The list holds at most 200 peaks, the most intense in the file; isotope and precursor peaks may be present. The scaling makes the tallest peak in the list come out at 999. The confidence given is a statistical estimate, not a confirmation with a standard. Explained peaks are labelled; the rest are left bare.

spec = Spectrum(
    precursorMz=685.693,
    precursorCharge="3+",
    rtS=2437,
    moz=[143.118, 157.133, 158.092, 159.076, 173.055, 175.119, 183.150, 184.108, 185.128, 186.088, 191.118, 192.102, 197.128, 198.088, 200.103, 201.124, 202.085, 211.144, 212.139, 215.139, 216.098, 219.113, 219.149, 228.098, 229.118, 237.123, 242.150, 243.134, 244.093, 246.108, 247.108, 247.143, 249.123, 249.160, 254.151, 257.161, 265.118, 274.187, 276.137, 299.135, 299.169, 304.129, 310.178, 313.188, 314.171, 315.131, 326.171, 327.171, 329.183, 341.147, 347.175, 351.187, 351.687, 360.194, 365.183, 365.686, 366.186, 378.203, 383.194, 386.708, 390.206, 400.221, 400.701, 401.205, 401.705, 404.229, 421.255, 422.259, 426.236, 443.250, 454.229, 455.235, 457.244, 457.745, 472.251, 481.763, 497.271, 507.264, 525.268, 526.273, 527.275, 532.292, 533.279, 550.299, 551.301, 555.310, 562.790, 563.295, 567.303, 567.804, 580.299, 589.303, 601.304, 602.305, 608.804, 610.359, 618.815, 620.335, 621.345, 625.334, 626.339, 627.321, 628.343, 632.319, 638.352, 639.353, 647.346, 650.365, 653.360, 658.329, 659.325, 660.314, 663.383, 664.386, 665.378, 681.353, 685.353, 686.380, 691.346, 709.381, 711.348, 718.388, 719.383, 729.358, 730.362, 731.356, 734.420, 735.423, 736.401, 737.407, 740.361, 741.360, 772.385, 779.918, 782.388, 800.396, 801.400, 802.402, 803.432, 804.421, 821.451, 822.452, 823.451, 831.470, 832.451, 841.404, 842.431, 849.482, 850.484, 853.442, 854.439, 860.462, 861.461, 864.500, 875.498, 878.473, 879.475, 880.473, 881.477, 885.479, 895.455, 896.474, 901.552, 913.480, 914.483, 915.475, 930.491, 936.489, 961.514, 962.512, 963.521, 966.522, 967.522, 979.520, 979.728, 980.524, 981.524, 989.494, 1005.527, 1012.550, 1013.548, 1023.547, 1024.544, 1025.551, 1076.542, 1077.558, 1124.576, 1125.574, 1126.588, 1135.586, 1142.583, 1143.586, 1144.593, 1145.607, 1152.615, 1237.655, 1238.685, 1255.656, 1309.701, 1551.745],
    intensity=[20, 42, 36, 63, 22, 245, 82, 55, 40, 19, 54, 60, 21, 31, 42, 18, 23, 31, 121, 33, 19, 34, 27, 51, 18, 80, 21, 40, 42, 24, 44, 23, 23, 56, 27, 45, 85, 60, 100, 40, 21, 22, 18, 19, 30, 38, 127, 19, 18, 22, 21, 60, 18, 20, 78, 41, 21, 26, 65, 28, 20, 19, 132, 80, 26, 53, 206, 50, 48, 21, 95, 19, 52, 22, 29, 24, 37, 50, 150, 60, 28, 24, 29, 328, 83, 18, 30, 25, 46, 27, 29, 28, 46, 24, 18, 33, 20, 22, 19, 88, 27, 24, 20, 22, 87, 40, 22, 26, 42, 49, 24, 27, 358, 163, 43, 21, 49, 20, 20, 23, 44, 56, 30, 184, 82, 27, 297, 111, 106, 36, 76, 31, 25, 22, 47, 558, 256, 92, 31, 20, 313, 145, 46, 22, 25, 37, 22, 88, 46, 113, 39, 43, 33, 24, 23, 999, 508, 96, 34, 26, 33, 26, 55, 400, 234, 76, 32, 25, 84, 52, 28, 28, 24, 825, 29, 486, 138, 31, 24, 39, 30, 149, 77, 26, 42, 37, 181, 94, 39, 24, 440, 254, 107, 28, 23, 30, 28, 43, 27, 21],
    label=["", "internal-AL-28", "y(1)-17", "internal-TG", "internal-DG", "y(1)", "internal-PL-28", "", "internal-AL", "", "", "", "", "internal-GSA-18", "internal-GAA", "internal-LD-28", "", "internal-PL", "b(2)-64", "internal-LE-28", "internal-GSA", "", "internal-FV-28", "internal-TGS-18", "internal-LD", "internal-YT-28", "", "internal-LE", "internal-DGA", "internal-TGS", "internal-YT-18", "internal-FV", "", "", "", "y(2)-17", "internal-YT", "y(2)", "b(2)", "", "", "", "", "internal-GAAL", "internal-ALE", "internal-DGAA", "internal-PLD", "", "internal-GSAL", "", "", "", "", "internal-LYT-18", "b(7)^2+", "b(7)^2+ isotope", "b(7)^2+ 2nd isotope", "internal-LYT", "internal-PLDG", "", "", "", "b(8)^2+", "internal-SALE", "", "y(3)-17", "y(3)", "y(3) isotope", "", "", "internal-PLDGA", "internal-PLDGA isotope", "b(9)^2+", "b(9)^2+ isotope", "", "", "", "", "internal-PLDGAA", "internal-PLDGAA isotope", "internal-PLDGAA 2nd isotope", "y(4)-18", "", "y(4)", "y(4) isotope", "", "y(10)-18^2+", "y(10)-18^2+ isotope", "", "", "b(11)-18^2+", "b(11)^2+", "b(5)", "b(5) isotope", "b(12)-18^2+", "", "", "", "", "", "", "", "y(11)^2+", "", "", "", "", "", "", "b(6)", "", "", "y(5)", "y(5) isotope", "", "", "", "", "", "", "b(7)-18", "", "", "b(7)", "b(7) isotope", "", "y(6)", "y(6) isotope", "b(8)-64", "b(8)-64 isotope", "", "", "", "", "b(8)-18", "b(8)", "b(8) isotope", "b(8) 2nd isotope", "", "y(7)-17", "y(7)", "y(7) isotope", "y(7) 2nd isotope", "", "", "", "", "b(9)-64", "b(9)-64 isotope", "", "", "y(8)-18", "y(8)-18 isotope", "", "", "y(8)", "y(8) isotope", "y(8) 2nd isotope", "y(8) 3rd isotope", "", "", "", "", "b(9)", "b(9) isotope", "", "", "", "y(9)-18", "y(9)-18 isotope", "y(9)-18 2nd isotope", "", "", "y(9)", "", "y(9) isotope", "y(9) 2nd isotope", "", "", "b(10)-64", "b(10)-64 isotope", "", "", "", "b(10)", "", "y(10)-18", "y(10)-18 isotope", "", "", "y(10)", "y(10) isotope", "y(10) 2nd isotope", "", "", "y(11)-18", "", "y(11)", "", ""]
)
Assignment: M[Oxidation]KPLDGAALYTGSALEFVR
Estimated confidence: firm
Intensity explained: 78%
Backbone bonds with an ion: 15 of 18
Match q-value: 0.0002
Observed mass: 2054.057 Da

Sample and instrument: Source organism: Sus scrofa domesticus. Sample conditions: material: decellularized heart extracellular matrix hydrogel. Enzyme used for proteolysis: trypsin. Fragment spectra were generated by HCD and measured on Q Exactive HF.